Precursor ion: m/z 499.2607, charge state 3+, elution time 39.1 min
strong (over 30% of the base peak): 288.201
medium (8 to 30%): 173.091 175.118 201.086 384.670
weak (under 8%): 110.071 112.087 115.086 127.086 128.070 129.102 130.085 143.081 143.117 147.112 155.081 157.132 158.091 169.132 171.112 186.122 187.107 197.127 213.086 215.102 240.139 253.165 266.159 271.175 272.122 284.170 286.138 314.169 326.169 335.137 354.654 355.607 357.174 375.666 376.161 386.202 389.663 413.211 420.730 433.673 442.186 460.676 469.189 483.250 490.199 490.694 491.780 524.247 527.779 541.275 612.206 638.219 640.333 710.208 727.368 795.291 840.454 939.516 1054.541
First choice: AEAAVDVLSVQEHK
Probability correct: 0.99
Modified residues: none
Formula: C64H106N18O23
Calculated monoisotopic mass: 1494.7678 Da
Error: -5.0 ppm
Bonds covered: 11 of 13
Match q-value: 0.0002
Assigned peaks: y1 (147.112); y2 (284.170); y3 (413.211); y4 (541.275); y5 (640.333); y6 (727.368); y7 (840.454); y7^2 (420.730); y8 (939.516); y9 (1054.541); y9^2 (527.779); b2 (201.086); b3 (272.122); y1-H2O (129.102); y1-NH3 (130.085); y2-H2O (266.159); y4-NH3 (524.247); a2 (173.091); internal-AVD (286.138); internal-VDV (314.169); internal-VQE (357.174); immonium H (110.071)

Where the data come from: Sample species: Nitrospira moscoviensis. Conditions of this sample: run type: fraction series; strain: M-1; genome: NZ_CP011801.1; material: cells; medium: NOB mineral salts medium with nitrite; setting: membrane bioreactor, steady state; extract: soluble protein fraction, high pH reversed-phase fractionated; fraction: high pH fraction 2. Enzyme used for proteolysis: trypsin. Data acquired on Q Exactive.